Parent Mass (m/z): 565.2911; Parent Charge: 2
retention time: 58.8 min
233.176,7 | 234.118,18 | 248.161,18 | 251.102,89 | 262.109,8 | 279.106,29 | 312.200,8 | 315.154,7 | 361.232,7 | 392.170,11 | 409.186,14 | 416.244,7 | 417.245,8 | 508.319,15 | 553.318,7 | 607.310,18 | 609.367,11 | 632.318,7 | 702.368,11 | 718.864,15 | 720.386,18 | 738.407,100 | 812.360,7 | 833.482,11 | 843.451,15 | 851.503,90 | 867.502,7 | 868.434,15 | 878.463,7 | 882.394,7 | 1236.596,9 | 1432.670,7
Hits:
  DYLETFLTK: firm
Mods: none
Chemical formula: C53H80N10O17
Theoretical neutral mass: 1128.5703 Da
Precursor mass error: -2.3 ppm
Explained intensity: 59%
Backbone bonds with an ion: 5 of 8
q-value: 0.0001
Source protein: UDP-glucuronosyltransferase (Ugt2b35, Q8BJL9)
Precursor neutral mass: 1128.568 Da
Assigned peaks: y2 248.161 | a2 251.102 | y7-H2O++ 417.245 | y4 508.319 | y5 609.367 | y6-H2O 720.386 | y6 738.407 | y7-H2O 833.482 | y7 851.503

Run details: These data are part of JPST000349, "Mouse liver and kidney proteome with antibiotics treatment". The sample originates from Mus musculus. The study asks how dysbiosis (altered gut flora, for example after antibiotic treatment) changes protein levels in mouse liver and kidney, focusing on drug-metabolizing enzymes and transporters relevant to pharmacokinetics. The digest was prepared with trypsin. Mass spectrometer: TripleTOF 5600.